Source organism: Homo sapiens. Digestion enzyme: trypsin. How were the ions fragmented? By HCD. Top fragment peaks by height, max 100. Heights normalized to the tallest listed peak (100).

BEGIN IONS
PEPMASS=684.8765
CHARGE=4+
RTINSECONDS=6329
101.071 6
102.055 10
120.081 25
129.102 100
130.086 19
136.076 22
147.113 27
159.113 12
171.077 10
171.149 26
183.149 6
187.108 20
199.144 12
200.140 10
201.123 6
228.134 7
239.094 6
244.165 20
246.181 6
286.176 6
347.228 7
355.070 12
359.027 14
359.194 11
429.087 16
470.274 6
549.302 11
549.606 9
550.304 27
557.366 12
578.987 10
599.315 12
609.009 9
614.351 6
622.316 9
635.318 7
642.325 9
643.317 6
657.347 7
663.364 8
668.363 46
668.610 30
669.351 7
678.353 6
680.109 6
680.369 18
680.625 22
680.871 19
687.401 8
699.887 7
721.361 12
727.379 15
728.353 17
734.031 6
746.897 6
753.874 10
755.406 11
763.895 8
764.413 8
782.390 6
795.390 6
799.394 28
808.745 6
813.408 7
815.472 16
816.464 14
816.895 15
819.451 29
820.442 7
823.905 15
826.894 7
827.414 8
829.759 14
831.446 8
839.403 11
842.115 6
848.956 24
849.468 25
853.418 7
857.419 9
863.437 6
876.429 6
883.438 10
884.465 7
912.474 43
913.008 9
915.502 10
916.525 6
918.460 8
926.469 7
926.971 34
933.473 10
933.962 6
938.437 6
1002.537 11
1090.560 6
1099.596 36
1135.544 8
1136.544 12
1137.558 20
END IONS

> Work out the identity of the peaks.
y1 147.113; y2 246.181; y3 347.228; y5 557.366; y9 915.502; y10 1002.537; y11 1099.596; y11++ 550.304; y12++ 614.351; y16++ 820.442; y17++ 848.956; y18++ 913.008; y18+++ 609.009; b4 470.274; b5 599.315; b6 728.353; b7 799.394; b8 912.474; b10++ 549.302; b14++ 755.406; b15++ 819.451; b16+++ 578.987; b21++ 1090.560; b21+++ 727.379; y1-H2O 129.102; y1-NH3 130.086; b14-NH3++ 746.897; precursor-H2O++++ 680.369; precursor-NH3++++ 680.625; immonium Q 101.071; immonium E 102.055; precursor-NH3++++ 13C 680.871

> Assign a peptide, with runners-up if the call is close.
#1 RIEAEEAIKGLNGQKPSGATEPITVK - almost certain, 99%